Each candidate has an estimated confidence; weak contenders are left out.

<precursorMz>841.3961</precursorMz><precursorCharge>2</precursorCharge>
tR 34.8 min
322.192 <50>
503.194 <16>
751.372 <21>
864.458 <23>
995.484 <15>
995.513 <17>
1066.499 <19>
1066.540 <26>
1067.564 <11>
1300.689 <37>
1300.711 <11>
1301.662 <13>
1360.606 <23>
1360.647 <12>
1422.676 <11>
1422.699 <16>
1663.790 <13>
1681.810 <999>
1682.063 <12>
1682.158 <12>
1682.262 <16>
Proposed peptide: VC[Carbamidomethyl]NELAMLGKEDFR
Match probability: 90%
Other possibilities: none
Elemental formula: C71H116N20O23S2
Theoretical neutral mass: 1680.7964 Da
Share of listed intensity explained: 87%
Backbone bonds with an ion: 7 of 13
Protein match: Vitamin D-binding protein (Gc, P21614)
Residues: 28-41
Protein's organism: Mus musculus
Observed mass: 1680.778 Da
Peaks accounted for:
322.192 → y2
751.372 → y6
864.458 → y7
995.484 → y8
1066.540 → y9
1422.699 → y12
503.194 → b4
1360.606 → b12
1681.810 → p

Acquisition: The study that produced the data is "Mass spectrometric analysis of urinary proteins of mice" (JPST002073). The sample comes from Mus musculus. The study identifies urinary proteins that rise when proximal tubular endocytic uptake via megalin is lost. Urine from conditional megalin knockout mice was compared with control mice, and urine from cilastatin-treated C57BL/6J mice with vehicle-treated mice, with four mice per group and two injections per sample. Conditions of this sample: material: urine. Proteolysis was carried out with trypsin. The instrument was TripleTOF 5600.